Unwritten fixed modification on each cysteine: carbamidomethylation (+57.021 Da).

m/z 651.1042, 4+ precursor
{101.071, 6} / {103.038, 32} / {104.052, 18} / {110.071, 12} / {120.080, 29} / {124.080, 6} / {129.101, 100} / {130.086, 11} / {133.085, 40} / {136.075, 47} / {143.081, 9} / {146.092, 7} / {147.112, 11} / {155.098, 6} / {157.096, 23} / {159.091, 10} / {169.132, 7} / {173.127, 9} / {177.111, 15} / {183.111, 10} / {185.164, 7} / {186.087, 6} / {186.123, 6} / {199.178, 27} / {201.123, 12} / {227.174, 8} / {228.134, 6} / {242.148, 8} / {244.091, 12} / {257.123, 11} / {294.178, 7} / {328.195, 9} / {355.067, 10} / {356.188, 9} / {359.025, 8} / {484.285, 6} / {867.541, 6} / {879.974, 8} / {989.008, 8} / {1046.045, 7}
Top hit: GVAGAGVISMYDQLQMILFGKKFK
Confidence: 90%
Bond coverage: 8 of 23
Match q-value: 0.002
Source protein: ADP/ATP translocase (DASC09_022960, A0AAV5QJW1)
Peak annotations: 101.07 imm Q, 104.05 imm M, 120.08 imm F, 129.10 a2, 130.09 y1-NH3, 136.08 imm Y, 147.11 y1, 157.10 b2, 173.13 internal-IS-CO, 183.11 internal-IS-H2O, 186.09 internal-GAG, 186.12 internal-GK, 199.18 internal-IL-CO, 201.12 internal-IS, 227.17 internal-IL, 228.13 b3, 242.15 internal-QL, 244.09 internal-DQ, 257.12 internal-AGAG, 294.18 y2, 328.20 a5, 356.19 b5, 867.54 y7, 879.97 y14++, 989.01 y16++

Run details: Taxon: Saccharomycopsis capsularis. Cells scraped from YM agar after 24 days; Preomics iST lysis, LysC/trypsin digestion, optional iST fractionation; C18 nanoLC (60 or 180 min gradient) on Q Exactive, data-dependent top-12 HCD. Sample details: strain: NRRL Y-17639; genotype: tRNA-Leu(CAG) deletion; material: cells; treatment: sporulation condition; medium: YM agar; time: 24 days at 25 °C. Enzyme: trypsin. The instrument was Q Exactive. Fragment m/z values are singly charged equivalents where a charge could be assigned, and as recorded otherwise.